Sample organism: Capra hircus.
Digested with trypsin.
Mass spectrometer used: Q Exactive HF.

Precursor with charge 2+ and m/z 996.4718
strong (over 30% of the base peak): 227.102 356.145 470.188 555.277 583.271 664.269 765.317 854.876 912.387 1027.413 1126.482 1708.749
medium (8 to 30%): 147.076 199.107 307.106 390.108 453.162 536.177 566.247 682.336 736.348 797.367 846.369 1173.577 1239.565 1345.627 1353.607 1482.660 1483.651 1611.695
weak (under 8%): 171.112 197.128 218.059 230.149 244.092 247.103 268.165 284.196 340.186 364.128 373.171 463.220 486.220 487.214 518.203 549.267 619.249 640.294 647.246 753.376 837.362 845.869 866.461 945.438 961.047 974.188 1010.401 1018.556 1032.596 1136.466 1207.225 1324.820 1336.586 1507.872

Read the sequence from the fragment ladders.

Neutral mass 1990.929 Da (precursor m/z 996.4718, 2+).

Take water plus a proton (19.018) as the start and read the y series from the C-terminus:
y1 147.076: +128.058 = Q
y2 307.106: +160.030 = C(+57.02)
y3 364.128: +57.022 = G
y5 536.177: +172.049 = possibly D + G
y6 664.269: +128.092 = K
y7 765.317: +101.048 = T
y8 912.387: +147.070 = F
y9 1027.413: +115.026 = D
y10 1126.482: +99.069 = V
y11 1239.565: +113.083 = L/I
y12 1353.607: +114.042 = N
y13 1482.660: +129.053 = E
y14 1611.695: +129.035 = E
y15 1708.749: +97.054 = P
Whole peptide (MH+) minus the last y ion: 283.19 = an unresolved gap

b series from the N-terminal end, starting value H+ (1.007):
b2 171.112: +170.105 = possibly A + V, or G + L/I
b3 284.196: +113.084 = L/I
b? 753.376: +469.180 = an unresolved gap
b? 866.461: +113.085 = L/I

From these steps alone: [gap 170.105]LPEENLVDFTK[gap 172.049]GC[Carbamidomethyl]Q. L stands for leucine or isoleucine, which have the same mass.

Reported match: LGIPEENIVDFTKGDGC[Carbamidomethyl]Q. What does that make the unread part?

- LG: calculated 170.106, observed 170.105
- GD: calculated 172.048, observed 172.049
Total: 1990.931 Da calculated, 1990.929 Da from the precursor.

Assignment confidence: secure, 99%
Fragment annotation:
147.076: y1 +Q
307.106: y2 +C[Carbamidomethyl]
364.128: y3 +G
536.177: y5 +GD
664.269: y6 +K
765.317: y7 +T
912.387: y8 +F
1027.413: y9 +D
1126.482: y10 +V
1239.565: y11 +I
1353.607: y12 +N
1482.660: y13 +E
1611.695: y14 +E
1708.749: y15 +P
854.876: y15++
171.112: b2 +LG
284.196: b3 +I
753.376: b7
866.461: b8 +I
647.246: y6-NH3
1336.586: y12-NH3
845.869: y15-H2O++
846.369: y15-NH3++
736.348: b7-NH3
199.107: int(PE-CO)
218.059: int(GC[Carbamidomethyl])
227.102: int(PE)
230.149: int(TK)
244.092: int(EN)
268.165: int(GIP)
340.186: int(IPE)
356.145: int(PEE)
390.108: int(GDGC[Carbamidomethyl])
463.220: int(VDFT)
470.188: int(PEEN)
486.220: int(EENI)
583.271: int(PEENI)
682.336: int(PEENIV)